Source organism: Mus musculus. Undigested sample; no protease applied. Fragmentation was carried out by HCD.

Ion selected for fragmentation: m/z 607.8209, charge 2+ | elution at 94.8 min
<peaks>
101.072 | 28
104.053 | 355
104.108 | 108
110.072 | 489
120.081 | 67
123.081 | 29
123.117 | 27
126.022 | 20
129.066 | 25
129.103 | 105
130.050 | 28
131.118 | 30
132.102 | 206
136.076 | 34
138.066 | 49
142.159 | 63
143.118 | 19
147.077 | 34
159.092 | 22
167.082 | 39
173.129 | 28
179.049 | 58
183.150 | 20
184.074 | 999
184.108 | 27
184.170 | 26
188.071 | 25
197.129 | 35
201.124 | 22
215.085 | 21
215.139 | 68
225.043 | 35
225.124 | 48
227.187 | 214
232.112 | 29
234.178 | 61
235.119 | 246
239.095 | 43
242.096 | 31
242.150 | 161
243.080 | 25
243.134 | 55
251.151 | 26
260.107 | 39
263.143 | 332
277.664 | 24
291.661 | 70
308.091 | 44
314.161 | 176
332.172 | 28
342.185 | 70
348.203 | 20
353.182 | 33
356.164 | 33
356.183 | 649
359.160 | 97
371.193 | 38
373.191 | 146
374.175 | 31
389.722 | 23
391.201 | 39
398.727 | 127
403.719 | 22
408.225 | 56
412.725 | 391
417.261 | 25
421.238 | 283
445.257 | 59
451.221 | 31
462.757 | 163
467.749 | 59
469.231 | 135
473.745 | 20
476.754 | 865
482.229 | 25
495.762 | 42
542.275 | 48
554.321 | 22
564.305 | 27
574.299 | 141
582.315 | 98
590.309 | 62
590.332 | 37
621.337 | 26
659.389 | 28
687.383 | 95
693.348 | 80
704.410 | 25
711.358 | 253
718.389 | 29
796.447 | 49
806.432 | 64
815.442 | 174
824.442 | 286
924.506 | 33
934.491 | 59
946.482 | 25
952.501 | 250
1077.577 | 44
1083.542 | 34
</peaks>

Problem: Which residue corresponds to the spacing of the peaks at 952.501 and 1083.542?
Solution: Gap 131.041: methionine (M), residue mass 131.040.

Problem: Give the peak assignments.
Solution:
132.102	y_1+ +L
263.143	y_2+ +M
391.201	y_3+ +Q
1077.577	y_9+
235.119	b_2+ +HP
332.172	b_3+ +P
469.231	b_4+ +H
582.315	b_5+ +I
291.661	b_5++
711.358	b_6+ +E
356.183	b_6++
824.442	b_7+ +I
412.725	b_7++
952.501	b_8+ +Q
476.754	b_8++
1083.542	b_9+ +M
542.275	b_9++
373.191	y_3-H2O+
374.175	y_3-NH3+
314.161	b_3-H2O+
451.221	b_4-H2O+
564.305	b_5-H2O+
693.348	b_6-H2O+
806.432	b_7-H2O+
403.719	b_7-H2O++
934.491	b_8-H2O+
467.749	b_8-H2O++
554.321	a_5+
796.447	a_7+
924.506	a_8+
215.139	int. IE-CO
225.124	int. IE-H2O
232.112	int. QM-CO
242.150	int. IQ
243.134	int. IE
251.151	int. HI
260.107	int. QM
348.203	int. PHI
353.182	int. EIQ-H2O
371.193	int. EIQ
445.257	int. PPHI
574.299	int. PPHIE
590.332	int. PHIEI
687.383	int. PPHIEI
718.389	int. PHIEIQ
101.072	immonium Q
104.053	immonium M
110.072	immonium H

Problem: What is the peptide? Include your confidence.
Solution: HPPHIEIQML
Confidence: 99%

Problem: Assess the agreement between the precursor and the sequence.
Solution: By calculation the m/z is 607.8212, which means an error of -0.4 ppm.

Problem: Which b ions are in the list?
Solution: b2, b3, b4, b5, b6, b7, b8 and b9.